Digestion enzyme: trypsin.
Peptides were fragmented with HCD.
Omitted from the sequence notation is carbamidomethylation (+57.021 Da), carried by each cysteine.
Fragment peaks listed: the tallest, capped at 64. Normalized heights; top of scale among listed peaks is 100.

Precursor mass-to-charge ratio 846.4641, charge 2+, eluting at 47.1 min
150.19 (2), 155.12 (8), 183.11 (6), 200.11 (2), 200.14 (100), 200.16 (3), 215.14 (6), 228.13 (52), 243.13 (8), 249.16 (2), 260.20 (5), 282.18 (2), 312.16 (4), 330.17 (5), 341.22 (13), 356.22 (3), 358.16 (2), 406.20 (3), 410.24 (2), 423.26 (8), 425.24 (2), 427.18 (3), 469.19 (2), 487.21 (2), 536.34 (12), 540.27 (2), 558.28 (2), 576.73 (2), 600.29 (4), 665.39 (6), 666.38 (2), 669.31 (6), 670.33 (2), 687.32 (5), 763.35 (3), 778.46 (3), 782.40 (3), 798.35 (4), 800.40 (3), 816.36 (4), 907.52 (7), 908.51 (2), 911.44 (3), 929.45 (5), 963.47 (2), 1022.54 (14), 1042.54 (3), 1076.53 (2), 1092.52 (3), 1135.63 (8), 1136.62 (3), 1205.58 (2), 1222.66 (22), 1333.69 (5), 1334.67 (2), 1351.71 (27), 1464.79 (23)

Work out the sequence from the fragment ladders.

Precursor neutral mass is 1690.914 Da (m/z 846.4641, charge state 2+).

From the C-terminus, the y series, with water plus one proton (19.018) as its origin:
y2 260.20: +241.18 = a gap, perhaps K + L/I
y3 423.26: +163.06 = Y
y4 536.34: +113.08 = L/I
y5 665.39: +129.05 = E
y6 778.46: +113.07 = L/I
y7 907.52: +129.06 = E
y8 1022.54: +115.02 = D
y9 1135.63: +113.09 = L/I
y10 1222.66: +87.03 = S
y11 1351.71: +129.05 = E
y12 1464.79: +113.08 = L/I
The last y ion falls 227.13 short of MH+, which corresponds to a gap, perhaps A + R, or L/I + N, or Q + V

With a proton (1.007) as the starting point, the b ladder from the N-terminus reads:
b2 228.13: +227.12 = a gap, perhaps A + R, or L/I + N, or Q + V
b3 341.22: +113.09 = L/I

From these steps alone: [gap 227.12]LESLDELELY[gap 241.18]. L is written for L/I.

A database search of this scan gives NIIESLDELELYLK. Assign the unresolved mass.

Gap 227.12 -> NI (227.127)
Gap 241.18 -> LK (241.179)
Its calculated mass is 1690.903 Da, and the precursor gives 1690.914.

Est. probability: 99%
Identified fragments: 260.20 is y(2) | 423.26 is y(3) | 536.34 is y(4) | 665.39 is y(5) | 778.46 is y(6) | 907.52 is y(7) | 1022.54 is y(8) | 1135.63 is y(9) | 1222.66 is y(10) | 1351.71 is y(11) | 1464.79 is y(12) | 228.13 is b(2) | 341.22 is b(3) | 1333.69 is y(11)-H2O | 1334.67 is y(11)-NH3 | 200.14 is a(2) | 215.14 is IE-CO internal | 243.13 is IE internal | 312.16 is IES-H2O internal | 330.17 is IES internal | 356.22 is IIE internal | 358.16 is LDE internal | 406.20 is ELY internal